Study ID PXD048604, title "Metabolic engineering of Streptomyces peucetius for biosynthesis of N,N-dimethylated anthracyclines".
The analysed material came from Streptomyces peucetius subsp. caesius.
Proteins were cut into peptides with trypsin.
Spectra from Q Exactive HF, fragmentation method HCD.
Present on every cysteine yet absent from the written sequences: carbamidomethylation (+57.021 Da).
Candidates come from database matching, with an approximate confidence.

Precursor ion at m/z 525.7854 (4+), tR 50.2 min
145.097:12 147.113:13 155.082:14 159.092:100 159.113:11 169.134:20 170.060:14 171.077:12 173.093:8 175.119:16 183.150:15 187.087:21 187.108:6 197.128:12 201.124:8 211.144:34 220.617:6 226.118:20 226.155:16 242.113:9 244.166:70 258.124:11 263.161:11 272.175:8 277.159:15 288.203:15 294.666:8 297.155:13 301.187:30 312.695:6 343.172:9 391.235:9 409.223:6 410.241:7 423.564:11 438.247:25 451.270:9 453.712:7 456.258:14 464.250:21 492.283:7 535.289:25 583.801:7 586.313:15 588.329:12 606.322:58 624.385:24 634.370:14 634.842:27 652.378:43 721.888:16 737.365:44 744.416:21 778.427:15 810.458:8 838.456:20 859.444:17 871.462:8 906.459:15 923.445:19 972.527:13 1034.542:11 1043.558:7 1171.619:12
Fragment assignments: y1 at 147.113, y2 at 244.166, y3 at 391.235, y4 at 492.283, y8 at 906.459, y9 at 1034.542, y10 at 1171.619, y10++ at 586.313, y13++ at 721.888, y14++ at 778.427, y15++ at 871.462, b2 at 187.108, y2-H2O at 226.155, a2 at 159.113, int. GTLH at 409.223, W immonium at 159.092
Interpretation: VSTAWLGTLHKGDEITFPK - very strong
Modifications: none
Molecular formula: C97H150N24O28
Monoisotopic mass: 2099.1051 Da
Share of listed intensity explained: 29%
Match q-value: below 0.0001
Measured neutral mass: 2099.112 Da
Order not fixed by the main ion series: V1-S2, T3-A4, G7-L9, G12-I15